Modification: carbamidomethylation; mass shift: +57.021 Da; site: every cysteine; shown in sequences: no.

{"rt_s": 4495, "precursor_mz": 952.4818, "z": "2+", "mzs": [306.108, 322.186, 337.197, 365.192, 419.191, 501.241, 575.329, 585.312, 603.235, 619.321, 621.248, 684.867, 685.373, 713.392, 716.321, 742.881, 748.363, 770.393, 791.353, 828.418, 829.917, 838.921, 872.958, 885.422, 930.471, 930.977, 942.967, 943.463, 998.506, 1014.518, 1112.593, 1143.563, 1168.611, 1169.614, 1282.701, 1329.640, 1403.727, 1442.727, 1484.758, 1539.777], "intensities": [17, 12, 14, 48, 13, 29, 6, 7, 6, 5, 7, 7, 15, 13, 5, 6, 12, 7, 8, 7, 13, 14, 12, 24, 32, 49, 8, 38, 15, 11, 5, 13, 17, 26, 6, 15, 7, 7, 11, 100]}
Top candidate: (carb)-ALHPLWESVDLVPGGDR (confident, 99%)
Molecular formula: C85H130N24O26
Backbone bonds with an ion: 9 of 16
Protein: Carbonic anhydrase 5B, mitochondrial (CA5B, Q9Y2D0)
Protein positions: 47-63
Taxon: Homo sapiens
Fragment annotation: {"337.197": "a3+", "365.192": "b3+", "501.241": "y5+", "575.329": "b5+", "713.392": "y7+", "770.393": "y14++", "828.418": "y8+", "829.917": "y15-H2O++", "838.921": "y15++", "1014.518": "y10+", "1143.563": "y11+", "1329.640": "y12+", "1403.727": "b12+", "1442.727": "y13+", "1539.777": "y14+"}

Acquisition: Species sampled: Homo sapiens. Recorded for this sample: strain: BT-474; material: cultured breast cancer cells; extract: full proteome, hydrophilic strong anion exchange fractionation; fraction: 17. Digest: trypsin. Note that fragmentation was by HCD.